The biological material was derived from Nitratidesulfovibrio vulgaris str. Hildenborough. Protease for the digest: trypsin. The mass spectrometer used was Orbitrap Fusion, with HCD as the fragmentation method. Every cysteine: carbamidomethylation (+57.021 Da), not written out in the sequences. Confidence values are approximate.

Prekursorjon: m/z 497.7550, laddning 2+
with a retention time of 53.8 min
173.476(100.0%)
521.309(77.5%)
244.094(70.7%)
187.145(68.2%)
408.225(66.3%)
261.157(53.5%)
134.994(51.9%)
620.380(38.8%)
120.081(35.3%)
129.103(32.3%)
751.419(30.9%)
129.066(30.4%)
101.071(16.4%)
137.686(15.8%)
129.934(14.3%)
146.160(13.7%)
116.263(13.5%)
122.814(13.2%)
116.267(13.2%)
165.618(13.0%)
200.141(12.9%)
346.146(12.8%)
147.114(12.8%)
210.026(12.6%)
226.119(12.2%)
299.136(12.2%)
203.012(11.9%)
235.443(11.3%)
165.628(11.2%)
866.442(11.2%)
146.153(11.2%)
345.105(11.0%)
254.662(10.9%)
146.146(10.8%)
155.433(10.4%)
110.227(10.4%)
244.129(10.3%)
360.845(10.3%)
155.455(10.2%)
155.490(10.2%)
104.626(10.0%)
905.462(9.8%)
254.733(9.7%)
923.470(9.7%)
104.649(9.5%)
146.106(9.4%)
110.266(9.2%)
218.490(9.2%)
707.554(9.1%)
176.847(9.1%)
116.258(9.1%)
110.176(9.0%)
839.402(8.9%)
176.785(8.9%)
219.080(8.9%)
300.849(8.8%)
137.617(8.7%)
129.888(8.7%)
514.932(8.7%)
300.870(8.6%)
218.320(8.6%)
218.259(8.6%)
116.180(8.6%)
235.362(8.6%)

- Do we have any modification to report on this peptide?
  No.

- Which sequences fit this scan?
  AGDMVLFNK
Estimated confidence: 0.99
Not ruled out: -

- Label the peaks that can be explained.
  y1 147.114, y2 261.157, y3 408.225, y4 521.309, y5 620.380, y6 751.419, y7 866.442, y8 923.470, b2 129.066, b3 244.094, y1-H2O 129.103, y2-NH3 244.129, y8-H2O 905.462, a2 101.071, int DMV 346.146, imm. F 120.081

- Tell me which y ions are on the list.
  y1, y2, y3, y4, y5, y6, y7 and y8.

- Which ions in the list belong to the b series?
  b2 and b3.

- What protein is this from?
  Co-chaperonin GroES (groES, Q72AL5), residues 61 to 69.